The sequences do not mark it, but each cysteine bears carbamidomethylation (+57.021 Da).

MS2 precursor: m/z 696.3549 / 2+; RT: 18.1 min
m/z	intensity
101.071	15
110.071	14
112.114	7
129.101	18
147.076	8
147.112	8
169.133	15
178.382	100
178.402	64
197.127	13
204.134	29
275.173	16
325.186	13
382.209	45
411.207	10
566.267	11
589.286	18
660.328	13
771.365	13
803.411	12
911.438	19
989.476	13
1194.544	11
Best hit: [+26.0157]-LGQGVNHAADQAGK [high]
Modifications: an acetaldehyde adduct on the N-terminus; Theoretical neutral mass: 1390.6953 Da; Neutral mass: 1390.695 Da; Order not shown by the fragments: L1-G2, N6-H7, A9-D10
Peak labels: 382.209 = b4, 204.134 = y2, 911.438 = y9, 589.286 = y6, 129.101 = y1-H2O, 275.173 = y3, 169.133 = a2, 101.071 = imm Q, 110.071 = imm H, 325.186 = b3, 989.476 = b10, 197.127 = b2, 660.328 = y7, 803.411 = b8, 147.112 = y1, 112.114 = a1

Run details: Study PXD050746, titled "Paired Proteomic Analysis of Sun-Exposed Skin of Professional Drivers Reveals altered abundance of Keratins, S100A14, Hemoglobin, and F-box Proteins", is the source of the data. The sample was obtained from Homo sapiens. Experimental condition: material: facial skin (microdermabrasion sample). The digesting enzyme was trypsin. Instrument: Orbitrap Fusion Lumos; fragmentation: HCD.